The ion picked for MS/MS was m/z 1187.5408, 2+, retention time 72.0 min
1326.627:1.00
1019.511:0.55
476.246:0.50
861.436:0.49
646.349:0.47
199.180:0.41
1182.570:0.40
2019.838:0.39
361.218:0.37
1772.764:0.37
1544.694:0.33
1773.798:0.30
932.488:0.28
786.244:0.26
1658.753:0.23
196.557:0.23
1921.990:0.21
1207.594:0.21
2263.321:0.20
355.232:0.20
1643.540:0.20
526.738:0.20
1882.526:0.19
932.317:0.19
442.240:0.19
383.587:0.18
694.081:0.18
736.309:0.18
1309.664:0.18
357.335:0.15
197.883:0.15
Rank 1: ILQSC(+57.02)GGNSMGSYSASQGIDSVR
Posterior probability: 99%
PTMs: carbamidomethylation on C5
Formula: C95H156N30O37S2
Theoretical neutral mass: 2373.0689 Da
Precursor error: -0.8 ppm
Explained intensity: 64%
Backbone bonds with an ion: 12 of 22
Matched peaks:
m/z 199.180: a2
m/z 355.232: b3
m/z 361.218: y3
m/z 476.246: y4
m/z 646.349: y6
m/z 861.436: y8
m/z 932.488: y9
m/z 1019.511: y10
m/z 1182.570: y11
m/z 1326.627: y13
m/z 1544.694: y15
m/z 1658.753: y16
m/z 1772.764: y18
m/z 2019.838: y20

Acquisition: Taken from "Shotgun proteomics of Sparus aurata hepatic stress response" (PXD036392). The material is from Sparus aurata. Recorded for this sample: material: liver; trial: net handling; time: 45 days. Peptides were produced with trypsin as the protease. MS used: Q Exactive.